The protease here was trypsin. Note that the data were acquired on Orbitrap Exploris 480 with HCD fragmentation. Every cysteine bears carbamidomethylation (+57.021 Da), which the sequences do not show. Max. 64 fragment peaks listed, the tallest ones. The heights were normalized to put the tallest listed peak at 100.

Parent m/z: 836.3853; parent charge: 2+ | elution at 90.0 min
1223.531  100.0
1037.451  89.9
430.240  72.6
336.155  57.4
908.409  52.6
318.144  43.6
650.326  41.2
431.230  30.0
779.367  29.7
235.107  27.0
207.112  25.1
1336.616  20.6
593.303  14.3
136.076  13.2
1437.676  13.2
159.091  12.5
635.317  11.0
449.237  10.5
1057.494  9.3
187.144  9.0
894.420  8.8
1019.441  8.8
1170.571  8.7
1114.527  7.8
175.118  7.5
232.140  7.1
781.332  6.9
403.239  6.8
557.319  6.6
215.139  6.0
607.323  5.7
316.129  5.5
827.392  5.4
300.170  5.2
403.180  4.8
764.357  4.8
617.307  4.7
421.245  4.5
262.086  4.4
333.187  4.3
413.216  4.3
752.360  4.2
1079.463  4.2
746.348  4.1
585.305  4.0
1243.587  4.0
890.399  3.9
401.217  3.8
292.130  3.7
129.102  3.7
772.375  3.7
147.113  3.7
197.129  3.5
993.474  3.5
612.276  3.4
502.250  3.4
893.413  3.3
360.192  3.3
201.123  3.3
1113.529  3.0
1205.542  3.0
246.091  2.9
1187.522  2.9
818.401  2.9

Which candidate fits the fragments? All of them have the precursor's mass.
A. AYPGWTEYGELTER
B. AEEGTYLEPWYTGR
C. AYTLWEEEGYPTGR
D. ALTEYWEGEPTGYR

C - AYTLWEEEGYPTGR. Tally of matched b and y ions: 3 for A, 5 for B, 17 for C and 7 for D.

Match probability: 0.99
Identified fragments: 175.118 (y1) | 232.140 (y2) | 333.187 (y3) | 430.240 (y4) | 593.303 (y5) | 650.326 (y6) | 779.367 (y7) | 908.409 (y8) | 1037.451 (y9) | 1223.531 (y10) | 1336.616 (y11) | 235.107 (b2) | 336.155 (b3) | 449.237 (b4) | 635.317 (b5) | 764.357 (b6) | 1079.463 (b9) | 413.216 (y4-17) | 890.399 (y8-18) | 1019.441 (y9-18) | 318.144 (b3-18) | 431.230 (b4-18) | 617.307 (b5-18) | 746.348 (b6-18) | 207.112 (a2) | 421.245 (a4) | 607.323 (a5) | 187.144 (internal TL-28) | 197.129 (internal TL-18) | 215.139 (internal TL) | 300.170 (internal LW) | 316.129 (internal WE) | 401.217 (internal TLW) | 136.076 (immonium Y) | 159.091 (immonium W)